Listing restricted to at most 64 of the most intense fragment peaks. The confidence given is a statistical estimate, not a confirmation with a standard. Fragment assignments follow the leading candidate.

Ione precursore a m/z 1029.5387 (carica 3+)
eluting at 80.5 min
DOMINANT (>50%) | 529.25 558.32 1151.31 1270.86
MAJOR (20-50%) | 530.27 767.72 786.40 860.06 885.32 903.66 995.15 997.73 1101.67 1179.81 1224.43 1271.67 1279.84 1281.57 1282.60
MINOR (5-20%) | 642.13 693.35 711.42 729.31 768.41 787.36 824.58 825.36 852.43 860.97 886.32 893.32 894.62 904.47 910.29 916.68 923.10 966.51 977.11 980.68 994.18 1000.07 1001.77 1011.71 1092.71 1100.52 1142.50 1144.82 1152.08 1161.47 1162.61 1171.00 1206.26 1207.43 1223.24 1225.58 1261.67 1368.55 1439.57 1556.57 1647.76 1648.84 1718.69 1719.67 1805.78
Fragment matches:
- 529.25: y5
- 558.32: b3
- 642.13: y6
- 711.42: y15-18^2 or y7-18
- 729.31: y7
- 786.40: y8
- 787.36: y8 13C
- 824.58: b14^2
- 860.06: b15^2
- 885.32: y9
- 886.32: y9 13C
- 894.62: b16-18^2
- 903.66: b16^2
- 923.10: b17-18^2
- 980.68: b18^2
- 994.18: y20^2
- 1092.71: b20-18^2
- 1100.52: b9
- 1101.67: b20^2
- 1151.31: b21^2
- 1179.81: b22^2
- 1223.24: b23^2
- 1224.43: y12
- 1225.58: y12 13C
- 1270.86: b24-18^2
- 1279.84: b24^2
- 1281.57: y13
- 1282.60: y13 13C
- 1368.55: y14
- 1439.57: y15
- 1647.76: b14
- 1718.69: b15
- 1719.67: b15 13C
- 1805.78: b16
Interpretation: (+304.21)-GPVPSTSGISSEMLASGPIEVGSLPAGER
Probability: 90%
PTMs: a TMTpro tag on the N-terminus
Chemical formula: C126[13C]7H221N33[15N]2O46S
Calculated monoisotopic mass: 3085.5926 Da
Precursor error: +0.5 ppm
Intensity explained: 65%
Backbone bonds with an ion: 12 of 28
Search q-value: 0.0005
Protein match: Ubiquitin carboxyl-terminal hydrolase 19 (USP19, O94966)
Protein positions: 936-964
Taxon: Homo sapiens
Observed mass: 3085.594 Da

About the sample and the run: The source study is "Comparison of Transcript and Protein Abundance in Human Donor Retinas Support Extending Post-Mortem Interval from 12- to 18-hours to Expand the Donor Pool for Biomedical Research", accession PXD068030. The sample is from Homo sapiens. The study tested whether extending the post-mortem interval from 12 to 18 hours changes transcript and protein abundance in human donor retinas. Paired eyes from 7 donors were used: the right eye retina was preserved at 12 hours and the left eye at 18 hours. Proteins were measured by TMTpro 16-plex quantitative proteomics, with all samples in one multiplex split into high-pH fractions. Digestion was done with trypsin. Data were collected with CID fragmentation on Orbitrap Eclipse. Fragment tolerance: 0.5 m/z.